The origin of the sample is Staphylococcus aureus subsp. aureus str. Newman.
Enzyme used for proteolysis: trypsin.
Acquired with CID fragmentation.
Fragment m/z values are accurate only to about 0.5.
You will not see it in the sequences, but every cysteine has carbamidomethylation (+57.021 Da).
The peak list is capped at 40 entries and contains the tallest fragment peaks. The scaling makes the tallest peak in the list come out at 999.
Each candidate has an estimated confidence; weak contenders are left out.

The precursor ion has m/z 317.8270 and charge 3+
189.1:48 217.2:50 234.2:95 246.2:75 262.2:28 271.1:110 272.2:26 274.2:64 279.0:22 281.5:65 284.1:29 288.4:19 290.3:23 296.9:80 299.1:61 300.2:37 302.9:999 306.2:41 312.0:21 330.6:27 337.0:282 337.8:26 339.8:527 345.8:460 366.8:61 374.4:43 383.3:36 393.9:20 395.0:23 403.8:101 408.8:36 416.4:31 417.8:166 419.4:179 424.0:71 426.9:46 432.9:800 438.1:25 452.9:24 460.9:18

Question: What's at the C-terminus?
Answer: It is valine (V).

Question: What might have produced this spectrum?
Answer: SWR(+10)EQHV, fairly high

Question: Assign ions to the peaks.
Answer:
383.3 y3
339.8 y5(2+)
432.9 y6(2+)
274.2 b2
417.8 b6(2+)

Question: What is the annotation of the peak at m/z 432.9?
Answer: m/z 432.9: y6(2+), the last 6 residues (WREQHV), charge 2+.

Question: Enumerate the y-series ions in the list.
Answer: y3, y5 and y6.

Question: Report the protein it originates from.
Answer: Phosphoribosylformylglycinamidine synthase subunit PurQ (purQ, P65904), residues 217 to 223.